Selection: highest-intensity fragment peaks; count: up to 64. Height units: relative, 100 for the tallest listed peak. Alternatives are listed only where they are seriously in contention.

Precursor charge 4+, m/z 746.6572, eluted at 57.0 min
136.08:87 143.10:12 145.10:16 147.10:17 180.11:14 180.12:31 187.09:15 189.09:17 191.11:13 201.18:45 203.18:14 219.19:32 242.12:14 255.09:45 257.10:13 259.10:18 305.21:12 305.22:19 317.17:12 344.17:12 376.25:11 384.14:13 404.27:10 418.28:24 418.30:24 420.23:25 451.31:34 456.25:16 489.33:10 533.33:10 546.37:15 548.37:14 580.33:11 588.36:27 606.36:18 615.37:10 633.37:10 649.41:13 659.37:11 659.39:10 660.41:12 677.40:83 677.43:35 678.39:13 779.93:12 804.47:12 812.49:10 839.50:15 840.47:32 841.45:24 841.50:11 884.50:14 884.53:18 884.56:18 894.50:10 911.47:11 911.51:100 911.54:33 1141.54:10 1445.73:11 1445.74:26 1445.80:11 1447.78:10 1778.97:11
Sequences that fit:
* [iTRAQ8plex]-LSTAYAIATGTALGIFEDNRYK[iTRAQ8plex] - highly likely
Mods: an iTRAQ 8-plex tag on the N-terminus and an iTRAQ 8-plex tag on K22; Formula: C121[13C]14H215N33[15N]2O40; Precursor error: -9.3 ppm; Cleavages seen: 6 of 21; Residues whose order the peaks leave open: S2-Y5, I7-A12, L13-D18, N19-Y21
Identified fragments:
y1	451.31
y4	884.53
y10^2	779.93
b1	418.30
b5	840.47
b6	911.51
b3-18	588.36
b4-18	659.39
imm(Y)	136.08

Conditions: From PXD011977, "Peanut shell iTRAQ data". Taxonomy: Arachis hypogaea. Conditions of this sample: run type: fraction series; material: shell; extract: high-pH reversed-phase peptide fraction; itraq channels: mixed treatment conditions. Digestion was done with trypsin. Acquisition instrument: TripleTOF 5600.